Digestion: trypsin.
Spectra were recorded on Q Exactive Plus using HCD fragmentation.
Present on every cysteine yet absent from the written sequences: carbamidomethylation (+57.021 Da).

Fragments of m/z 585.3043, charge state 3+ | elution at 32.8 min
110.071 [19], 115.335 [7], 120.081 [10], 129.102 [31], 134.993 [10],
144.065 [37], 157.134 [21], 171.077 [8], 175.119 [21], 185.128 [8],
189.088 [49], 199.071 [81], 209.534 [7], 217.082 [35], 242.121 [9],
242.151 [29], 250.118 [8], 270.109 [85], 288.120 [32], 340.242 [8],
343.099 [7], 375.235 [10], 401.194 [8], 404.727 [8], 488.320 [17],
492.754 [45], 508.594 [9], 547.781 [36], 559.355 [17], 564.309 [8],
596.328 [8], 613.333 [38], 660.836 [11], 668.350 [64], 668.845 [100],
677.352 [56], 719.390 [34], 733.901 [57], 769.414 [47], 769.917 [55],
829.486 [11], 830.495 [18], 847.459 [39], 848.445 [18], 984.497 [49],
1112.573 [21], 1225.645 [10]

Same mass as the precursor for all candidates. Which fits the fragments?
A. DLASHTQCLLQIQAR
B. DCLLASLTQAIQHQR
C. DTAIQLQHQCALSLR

Choice C (DTAIQLQHQCALSLR).

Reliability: 0.99
Assigned peaks: 110.07 H immonium, 157.13 internal-AI-CO, 175.12 y1, 185.13 internal-AI, 189.09 a2, 199.07 b2-H2O, 217.08 b2, 242.15 internal-IQ, 270.11 b3-H2O, 288.12 b3, 375.24 y3, 488.32 y4, 492.75 y8(2+), 547.78 y9-H2O(2+), 559.36 y5, 613.33 y10(2+), 668.35 y11-H2O(2+), 668.85 y11-NH3(2+), 677.35 y11(2+), 719.39 y6, 733.90 y12(2+), 769.41 y13(2+), 769.92 y13(2+) iso1, 847.46 y7, 984.50 y8, 1112.57 y9, 1225.65 y10